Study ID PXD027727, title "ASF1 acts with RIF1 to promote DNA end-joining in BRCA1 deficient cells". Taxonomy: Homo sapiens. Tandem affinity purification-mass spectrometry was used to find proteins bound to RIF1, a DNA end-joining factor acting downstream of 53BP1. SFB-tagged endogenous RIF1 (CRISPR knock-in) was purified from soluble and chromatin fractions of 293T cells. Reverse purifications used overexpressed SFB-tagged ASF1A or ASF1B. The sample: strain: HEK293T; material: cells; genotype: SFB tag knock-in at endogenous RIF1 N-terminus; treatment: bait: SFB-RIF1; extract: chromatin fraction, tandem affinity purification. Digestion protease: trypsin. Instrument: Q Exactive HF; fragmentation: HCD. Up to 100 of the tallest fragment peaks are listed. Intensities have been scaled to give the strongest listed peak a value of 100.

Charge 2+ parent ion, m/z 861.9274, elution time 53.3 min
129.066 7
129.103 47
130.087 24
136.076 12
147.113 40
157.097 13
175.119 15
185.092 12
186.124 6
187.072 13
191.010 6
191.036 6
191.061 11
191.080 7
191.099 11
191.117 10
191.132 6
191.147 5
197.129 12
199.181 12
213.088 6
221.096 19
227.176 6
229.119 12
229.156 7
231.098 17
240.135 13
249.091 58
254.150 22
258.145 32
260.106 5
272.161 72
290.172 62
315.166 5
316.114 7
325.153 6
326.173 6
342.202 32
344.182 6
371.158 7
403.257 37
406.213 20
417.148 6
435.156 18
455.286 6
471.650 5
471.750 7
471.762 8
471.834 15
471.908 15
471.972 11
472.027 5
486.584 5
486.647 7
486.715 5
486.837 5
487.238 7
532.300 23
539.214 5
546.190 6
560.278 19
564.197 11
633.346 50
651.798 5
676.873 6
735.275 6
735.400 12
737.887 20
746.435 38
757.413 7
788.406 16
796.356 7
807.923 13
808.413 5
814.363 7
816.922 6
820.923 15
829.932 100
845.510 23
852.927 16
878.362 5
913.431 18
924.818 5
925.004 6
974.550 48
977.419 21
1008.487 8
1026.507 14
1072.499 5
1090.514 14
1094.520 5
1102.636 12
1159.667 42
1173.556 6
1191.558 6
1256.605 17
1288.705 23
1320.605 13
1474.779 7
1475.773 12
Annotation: y_1-H2O = 129.103; y_1-NH3 = 130.087; y_1 = 147.113; b_2-CH4SO = 185.092; int(GK) = 186.124; int(GE) = 187.072; int(TE-H2O) = 213.088; a_2 = 221.096; int(EV) = 229.119; int(TE) = 231.098; int(KE-H2O) = 240.135; b_2 = 249.091; int(KE) = 258.145; y_2-H2O = 272.161; y_2 = 290.172; int(EGK) = 315.166; int(GEE) = 316.114; int(ITE-H2O) = 326.173; int(EVI) = 342.202; int(ITE) = 344.182; b_4-CH4SO = 371.158; y_3 = 403.257; b_4-H2O = 417.148; b_4 = 435.156; y_4 = 532.300; b_5-H2O = 546.190; b_5 = 564.197; y_5 = 633.346; b_12-H2O(2+) = 651.798; y_13(2+) = 737.887; y_6 = 746.435; y_14(2+) = 788.406; b_8-CH4SO = 814.363; p-CH4SO(2+) = 829.932; y_7 = 845.510; p-H2O(2+) = 852.927; b_8 = 878.362; b_9-CH4SO = 913.431; y_8 = 974.550; b_9 = 977.419; b_10-CH4SO = 1026.507; b_10-H2O = 1072.499; b_10 = 1090.514; y_9 = 1102.636; y_10 = 1159.667; b_11-H2O = 1173.556; b_11 = 1191.558; b_12-CH4SO = 1256.605; y_11 = 1288.705; b_12 = 1320.605; y_13 = 1474.779; y_13 13C = 1475.773
Candidate: M[+15.9949]TGEEGKEVITEIE[+14.0157]K
ID confidence: 90%
Other candidates: none close
Modified residues: oxidation on M1 and methylation on E14 | Elemental formula: C72H123N17O29S | Calculated monoisotopic mass: 1721.8393 Da | Explained intensity: 73% | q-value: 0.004 | Protein match: Telomere-associated protein RIF1 (RIF1, Q5UIP0) | Residues: 37-51 | Species: Homo sapiens | Observed mass: 1721.840 Da | Residues whose order the peaks leave open: G3-E4